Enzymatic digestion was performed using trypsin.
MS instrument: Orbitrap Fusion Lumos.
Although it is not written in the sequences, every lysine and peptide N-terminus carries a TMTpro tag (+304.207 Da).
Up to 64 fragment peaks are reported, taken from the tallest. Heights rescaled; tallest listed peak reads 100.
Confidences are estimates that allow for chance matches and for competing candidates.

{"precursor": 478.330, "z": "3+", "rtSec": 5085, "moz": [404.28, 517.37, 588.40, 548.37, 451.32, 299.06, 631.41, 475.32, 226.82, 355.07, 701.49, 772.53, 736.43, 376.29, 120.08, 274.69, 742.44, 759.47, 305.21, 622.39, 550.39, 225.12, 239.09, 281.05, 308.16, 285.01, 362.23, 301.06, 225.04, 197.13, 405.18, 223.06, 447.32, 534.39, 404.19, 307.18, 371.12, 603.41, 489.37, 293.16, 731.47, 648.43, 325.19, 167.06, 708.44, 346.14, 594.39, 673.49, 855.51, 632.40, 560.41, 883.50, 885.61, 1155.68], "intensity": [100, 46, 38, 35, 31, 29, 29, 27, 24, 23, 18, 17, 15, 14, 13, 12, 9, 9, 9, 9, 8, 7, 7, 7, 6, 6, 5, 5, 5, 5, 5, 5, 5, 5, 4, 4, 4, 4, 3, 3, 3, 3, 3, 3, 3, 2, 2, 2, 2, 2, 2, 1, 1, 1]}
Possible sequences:
- GLLIALPK, probability 0.99
Modified residues: only the fixed ones | Formula: C56[13C]14H123N11[15N]4O15 | Monoisotopic mass: 1431.9674 Da | Explained intensity: 32% | Bond coverage: 7 of 7 | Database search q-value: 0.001 | Order taken from the database: none
Peak identities: b3+ at 588.40, y2+ at 548.37, y1+ at 451.32, b2+ at 475.32, b4+ at 701.49, b5+ at 772.53, y2++ at 274.69, intact tag at 305.21, b1+ at 362.23, a2+ at 447.32, a4+ at 673.49, a3+ at 560.41, b6+ at 885.61